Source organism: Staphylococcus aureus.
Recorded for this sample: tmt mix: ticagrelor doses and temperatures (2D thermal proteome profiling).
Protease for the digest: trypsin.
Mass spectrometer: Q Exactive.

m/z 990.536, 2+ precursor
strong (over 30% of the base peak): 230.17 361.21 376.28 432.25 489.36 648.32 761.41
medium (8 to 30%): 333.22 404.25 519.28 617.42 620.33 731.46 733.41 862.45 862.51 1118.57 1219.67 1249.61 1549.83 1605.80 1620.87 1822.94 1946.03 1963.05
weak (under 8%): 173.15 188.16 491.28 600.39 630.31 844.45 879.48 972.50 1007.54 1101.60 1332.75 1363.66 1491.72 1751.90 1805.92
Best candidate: [TMT6plex]-MASEITQQMNQIK[TMT6plex]
Confidence: very strong
PTMs: a TMT 6/10/11-plex tag on the N-terminus and a TMT 6/10/11-plex tag on K13
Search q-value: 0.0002
Species: Staphylococcus aureus
Neutral mass: 1979.057 Da
Stretches of unproven order: none
Assigned peaks:
230.17 → tag ion
648.32 → b_4
376.28 → y_1
361.21 → b_1
761.41 → b_5
489.36 → y_2
432.25 → b_2
731.46 → y_4
519.28 → b_3
333.22 → a_1
1118.57 → b_8
620.33 → a_4
1219.67 → y_8
617.42 → y_3
862.45 → b_6
862.51 → y_5
404.25 → a_2
1249.61 → b_9
733.41 → a_5
972.50 → b_7-18
844.45 → b_6-18
1491.72 → b_11
630.31 → b_4-18
1363.66 → b_10
1332.75 → y_9
600.39 → y_3-17
1101.60 → y_7-17
491.28 → a_3